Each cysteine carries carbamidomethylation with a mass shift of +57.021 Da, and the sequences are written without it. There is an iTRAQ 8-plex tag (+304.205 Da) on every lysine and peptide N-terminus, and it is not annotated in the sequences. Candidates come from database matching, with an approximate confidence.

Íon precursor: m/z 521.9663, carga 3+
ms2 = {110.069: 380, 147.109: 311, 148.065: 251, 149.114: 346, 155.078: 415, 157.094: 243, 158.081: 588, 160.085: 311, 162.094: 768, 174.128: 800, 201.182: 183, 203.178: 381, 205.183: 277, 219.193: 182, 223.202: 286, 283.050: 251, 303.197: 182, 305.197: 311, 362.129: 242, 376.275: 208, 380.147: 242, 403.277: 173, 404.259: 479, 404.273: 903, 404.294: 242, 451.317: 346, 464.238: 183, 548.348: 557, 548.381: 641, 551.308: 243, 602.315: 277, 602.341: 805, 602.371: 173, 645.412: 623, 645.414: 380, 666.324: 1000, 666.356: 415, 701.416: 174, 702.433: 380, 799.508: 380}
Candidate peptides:
* VM[Oxidation]DVPGPPK	probable, 90%
Modified residues: oxidation on M2; Molecular formula: C56[13C]14H118N16[15N]2O19S; Precursor mass error: -11.6 ppm; Matched intensity: 29%; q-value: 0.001; Protein: Titin (TTN, A0ABI8A553); Neutral mass: 1562.877 Da
What each peak is: 451.317 [y1 +K] | 548.381 [y2 +P] | 645.414 [y3 +P] | 702.433 [y4 +G] | 799.508 [y5 +P] | 404.273 [b1 +V] | 551.308 [b2 +M[Oxidation]] | 666.356 [b3 +D] | 602.341 [b3-64]

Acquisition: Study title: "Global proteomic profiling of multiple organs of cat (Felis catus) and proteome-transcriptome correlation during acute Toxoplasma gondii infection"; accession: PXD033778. Species: Felis catus. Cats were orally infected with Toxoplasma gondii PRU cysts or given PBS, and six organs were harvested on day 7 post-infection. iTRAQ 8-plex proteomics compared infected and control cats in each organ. Sample details: time: 7 days post-infection. Digestion was done with trypsin. MS instrument: TripleTOF 5600.